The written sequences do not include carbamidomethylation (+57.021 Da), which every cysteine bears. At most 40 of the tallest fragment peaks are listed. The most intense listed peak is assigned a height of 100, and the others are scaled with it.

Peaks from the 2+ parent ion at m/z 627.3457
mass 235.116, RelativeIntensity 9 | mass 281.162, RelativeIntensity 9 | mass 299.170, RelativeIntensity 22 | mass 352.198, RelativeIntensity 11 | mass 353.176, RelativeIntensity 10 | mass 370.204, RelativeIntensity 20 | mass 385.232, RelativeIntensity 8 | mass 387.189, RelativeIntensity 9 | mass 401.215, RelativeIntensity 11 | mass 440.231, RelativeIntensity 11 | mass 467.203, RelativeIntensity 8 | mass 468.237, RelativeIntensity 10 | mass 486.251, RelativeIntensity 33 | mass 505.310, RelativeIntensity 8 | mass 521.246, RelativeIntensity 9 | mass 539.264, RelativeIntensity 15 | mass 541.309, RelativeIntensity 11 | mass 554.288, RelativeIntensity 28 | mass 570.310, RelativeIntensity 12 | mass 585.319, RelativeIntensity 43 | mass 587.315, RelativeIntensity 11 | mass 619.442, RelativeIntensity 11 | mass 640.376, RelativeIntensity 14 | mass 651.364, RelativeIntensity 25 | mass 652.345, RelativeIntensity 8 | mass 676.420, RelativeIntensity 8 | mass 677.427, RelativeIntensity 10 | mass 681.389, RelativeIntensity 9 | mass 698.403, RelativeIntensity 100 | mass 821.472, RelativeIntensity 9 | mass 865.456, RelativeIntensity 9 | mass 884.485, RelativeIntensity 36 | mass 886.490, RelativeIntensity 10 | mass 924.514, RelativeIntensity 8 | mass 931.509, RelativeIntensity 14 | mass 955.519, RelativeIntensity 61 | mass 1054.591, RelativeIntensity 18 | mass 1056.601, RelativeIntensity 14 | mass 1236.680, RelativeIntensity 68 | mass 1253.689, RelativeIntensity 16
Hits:
- QAVAWLVAMHK - 0.99
Modified residues: none | Chemical formula: C58H92N16O13S | Theoretical neutral mass: 1252.6750 Da | Explained intensity: 62% | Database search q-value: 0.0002 | From protein: Zinc finger FYVE domain-containing protein 21 (ZFYVE21, Q9BQ24) | Residues: 213-223 | Protein's organism: Homo sapiens | Order taken from the database: Q1-A2, A8-H10
Fragment annotation:
| m/z | ion |
|---|---|
| 486.251 | y4 |
| 585.319 | y5 |
| 698.403 | y6 |
| 884.485 | y7 |
| 955.519 | y8 |
| 1054.591 | y9 |
| 299.170 | b3 |
| 370.204 | b4 |
| 554.288 | b10++ |
| 468.237 | y4-H2O |
| 281.162 | b3-H2O |
| 352.198 | b4-H2O |
| 353.176 | b4-NH3 |
| 539.264 | b5-NH3 |
| 651.364 | b6-H2O |
| 652.345 | b6-NH3 |
| 821.472 | b8-H2O |
| 1253.689 | precursor |

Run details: organism=Homo sapiens. Proteolysis: trypsin. Acquisition was done on timsTOF Pro. These are deconvoluted peaks, so an ion of higher charge, the precursor included, can appear at its 1+ m/z.